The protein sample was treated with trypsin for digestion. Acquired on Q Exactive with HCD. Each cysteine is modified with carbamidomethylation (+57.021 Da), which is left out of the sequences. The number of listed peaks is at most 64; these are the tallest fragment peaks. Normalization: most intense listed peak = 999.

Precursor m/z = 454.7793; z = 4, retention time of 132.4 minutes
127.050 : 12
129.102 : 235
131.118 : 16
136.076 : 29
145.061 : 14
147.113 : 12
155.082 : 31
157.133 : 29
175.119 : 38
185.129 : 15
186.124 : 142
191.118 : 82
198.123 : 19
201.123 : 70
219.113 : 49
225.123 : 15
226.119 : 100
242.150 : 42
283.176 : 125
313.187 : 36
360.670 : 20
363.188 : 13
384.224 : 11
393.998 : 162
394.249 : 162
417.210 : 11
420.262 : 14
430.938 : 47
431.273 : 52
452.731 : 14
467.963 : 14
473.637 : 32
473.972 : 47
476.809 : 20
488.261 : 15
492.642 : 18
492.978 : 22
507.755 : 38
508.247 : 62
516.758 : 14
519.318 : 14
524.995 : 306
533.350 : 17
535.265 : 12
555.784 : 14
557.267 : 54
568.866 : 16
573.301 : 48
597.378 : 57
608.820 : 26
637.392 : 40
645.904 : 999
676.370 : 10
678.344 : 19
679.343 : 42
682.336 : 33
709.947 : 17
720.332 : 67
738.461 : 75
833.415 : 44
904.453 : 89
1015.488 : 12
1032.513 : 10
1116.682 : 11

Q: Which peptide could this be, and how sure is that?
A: GSVPGKPGALLNIRPALR
Match probability: 99%

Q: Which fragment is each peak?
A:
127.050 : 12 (b2-H2O)
129.102 : 235 (none)
131.118 : 16 (none)
136.076 : 29 (none)
145.061 : 14 (b2)
147.113 : 12 (none)
155.082 : 31 (PG internal)
157.133 : 29 (AL-CO internal)
175.119 : 38 (y1)
185.129 : 15 (AL internal)
186.124 : 142 (GK internal)
191.118 : 82 (none)
198.123 : 19 (none)
201.123 : 70 (none)
219.113 : 49 (none)
225.123 : 15 (none)
226.119 : 100 (b3-H2O)
242.150 : 42 (GAL internal)
283.176 : 125 (PGK internal)
313.187 : 36 (none)
360.670 : 20 (none)
363.188 : 13 (none)
384.224 : 11 (none)
393.998 : 162 (y15 4+)
394.249 : 162 (y15 4+ isotope)
417.210 : 11 (none)
420.262 : 14 (y7 2+)
430.938 : 47 (y12 3+)
431.273 : 52 (y12 3+ isotope)
452.731 : 14 (none)
467.963 : 14 (none)
473.637 : 32 (y13 3+)
473.972 : 47 (y13 3+ isotope)
476.809 : 20 (y8 2+)
488.261 : 15 (none)
492.642 : 18 (y14 3+)
492.978 : 22 (y14 3+ isotope)
507.755 : 38 (none)
508.247 : 62 (none)
516.758 : 14 (none)
519.318 : 14 (none)
524.995 : 306 (y15 3+)
533.350 : 17 (y9 2+)
535.265 : 12 (none)
555.784 : 14 (none)
557.267 : 54 (none)
568.866 : 16 (y10 2+)
573.301 : 48 (none)
597.378 : 57 (y11 2+)
608.820 : 26 (none)
637.392 : 40 (y12-NH3 2+)
645.904 : 999 (y12 2+)
676.370 : 10 (none)
678.344 : 19 (none)
679.343 : 42 (none)
682.336 : 33 (none)
709.947 : 17 (y13 2+)
720.332 : 67 (none)
738.461 : 75 (y14 2+)
833.415 : 44 (none)
904.453 : 89 (none)
1015.488 : 12 (none)
1032.513 : 10 (none)
1116.682 : 11 (none)